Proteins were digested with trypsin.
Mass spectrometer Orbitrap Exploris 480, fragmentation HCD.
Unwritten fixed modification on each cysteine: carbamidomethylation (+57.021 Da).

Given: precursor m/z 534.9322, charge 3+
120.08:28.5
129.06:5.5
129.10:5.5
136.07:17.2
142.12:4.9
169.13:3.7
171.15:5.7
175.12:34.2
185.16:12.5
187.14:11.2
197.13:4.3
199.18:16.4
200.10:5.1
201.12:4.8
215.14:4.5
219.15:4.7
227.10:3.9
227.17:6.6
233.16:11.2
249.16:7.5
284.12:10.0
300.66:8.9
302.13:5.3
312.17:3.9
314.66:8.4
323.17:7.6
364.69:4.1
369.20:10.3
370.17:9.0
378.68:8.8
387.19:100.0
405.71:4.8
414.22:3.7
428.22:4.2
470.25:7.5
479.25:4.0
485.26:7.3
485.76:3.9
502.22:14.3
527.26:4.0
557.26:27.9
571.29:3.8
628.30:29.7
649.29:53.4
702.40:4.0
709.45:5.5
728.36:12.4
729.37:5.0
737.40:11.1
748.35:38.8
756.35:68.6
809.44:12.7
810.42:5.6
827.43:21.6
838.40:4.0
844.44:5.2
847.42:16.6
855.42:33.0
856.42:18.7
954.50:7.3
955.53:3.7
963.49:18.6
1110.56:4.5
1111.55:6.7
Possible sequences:
#1 DRDGLAQVVFDPDR - firm
Chemical formula: C68H107N21O24; Calculated monoisotopic mass: 1601.7798 Da; Cleavages seen: 8 of 13; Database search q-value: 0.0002
Assigned peaks:
  120.08 imm. F
  175.12 y1
  200.10 internal-AQ
  314.66 b6^2+
  370.17 y3-NH3
  378.68 b7^2+
  387.19 y3
  428.22 b8^2+
  502.22 y4
  557.26 b5
  628.30 b6
  649.29 y5
  728.36 a7
  748.35 y6
  756.35 b7
  827.43 a8
  838.40 b8-NH3
  847.42 y7
  855.42 b8
  954.50 b9